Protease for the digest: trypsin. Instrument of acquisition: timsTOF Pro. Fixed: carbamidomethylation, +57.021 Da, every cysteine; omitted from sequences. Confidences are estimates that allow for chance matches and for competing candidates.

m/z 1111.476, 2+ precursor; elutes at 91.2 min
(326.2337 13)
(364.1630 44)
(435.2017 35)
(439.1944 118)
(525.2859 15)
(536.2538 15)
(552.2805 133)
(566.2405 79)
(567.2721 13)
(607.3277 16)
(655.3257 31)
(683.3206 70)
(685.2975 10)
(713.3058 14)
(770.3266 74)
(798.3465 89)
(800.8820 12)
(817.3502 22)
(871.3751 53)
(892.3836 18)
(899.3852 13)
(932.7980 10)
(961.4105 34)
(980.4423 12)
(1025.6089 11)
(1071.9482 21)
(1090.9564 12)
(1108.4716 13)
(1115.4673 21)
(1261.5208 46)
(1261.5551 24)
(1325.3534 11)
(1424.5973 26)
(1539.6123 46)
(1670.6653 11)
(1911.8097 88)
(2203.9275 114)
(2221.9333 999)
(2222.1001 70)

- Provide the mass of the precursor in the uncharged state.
  2220.937 Da. Working: subtract the proton mass 1.00728 from the m/z, then multiply by 2.

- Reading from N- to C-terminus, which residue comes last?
  Lysine (K)

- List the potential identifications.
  {"FYQIMDYFDQTGFMACGK": "very high"}

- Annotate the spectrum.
  y(3) +CGK (364.1630), y(4) +A (435.2017), y(5) +M (566.2405), y(6) +F (713.3058), y(7) +G (770.3266), y(8) +T (871.3751), y(11) +FDQ (1261.5208), y(12) +Y (1424.5973), y(13) +D (1539.6123), y(14) +M (1670.6653), y(15)^2 +I (892.3836), y(16) +Q (1911.8097), b(3) +FYQ (439.1944), b(4) +I (552.2805), b(5) +M (683.3206), b(6) +D (798.3465), b(7) +Y (961.4105), b(8) +F (1108.4716), a(5) (655.3257), prec (2221.9333), int(YQIM) (536.2538)